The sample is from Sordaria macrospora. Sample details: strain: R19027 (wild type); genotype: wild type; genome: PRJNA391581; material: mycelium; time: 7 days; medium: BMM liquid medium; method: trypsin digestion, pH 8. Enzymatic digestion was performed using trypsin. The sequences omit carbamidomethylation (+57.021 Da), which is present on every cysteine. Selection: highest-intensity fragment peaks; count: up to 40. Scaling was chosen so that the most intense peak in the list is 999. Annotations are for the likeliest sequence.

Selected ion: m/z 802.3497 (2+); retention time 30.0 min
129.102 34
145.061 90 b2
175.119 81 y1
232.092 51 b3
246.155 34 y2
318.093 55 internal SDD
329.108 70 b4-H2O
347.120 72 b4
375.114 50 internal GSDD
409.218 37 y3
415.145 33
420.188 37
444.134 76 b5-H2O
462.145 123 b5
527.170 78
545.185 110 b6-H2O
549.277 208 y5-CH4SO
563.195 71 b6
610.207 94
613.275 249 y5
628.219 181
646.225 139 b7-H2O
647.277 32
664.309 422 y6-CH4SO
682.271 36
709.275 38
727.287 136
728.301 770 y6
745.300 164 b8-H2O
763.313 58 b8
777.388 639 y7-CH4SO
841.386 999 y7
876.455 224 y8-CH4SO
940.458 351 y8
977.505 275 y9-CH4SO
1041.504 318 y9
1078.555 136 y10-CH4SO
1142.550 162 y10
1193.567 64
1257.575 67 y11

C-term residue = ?
It is arginine (R).

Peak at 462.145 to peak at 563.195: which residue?
Between the peaks lies a gap of 101.050, matching threonine (T), for which the residue mass is 101.048.

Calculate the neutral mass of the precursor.
It is 1602.685 Da, since (m/z − 1.00728) × 2 gives that value.

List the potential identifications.
SGSDDTTVIN[+0.9840]GM[+15.9949]YAR, high

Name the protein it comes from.
Casein kinase II subunit beta (SMACR_00700, A0A8S8ZY03), residues 221 to 235.

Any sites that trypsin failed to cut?
It has none.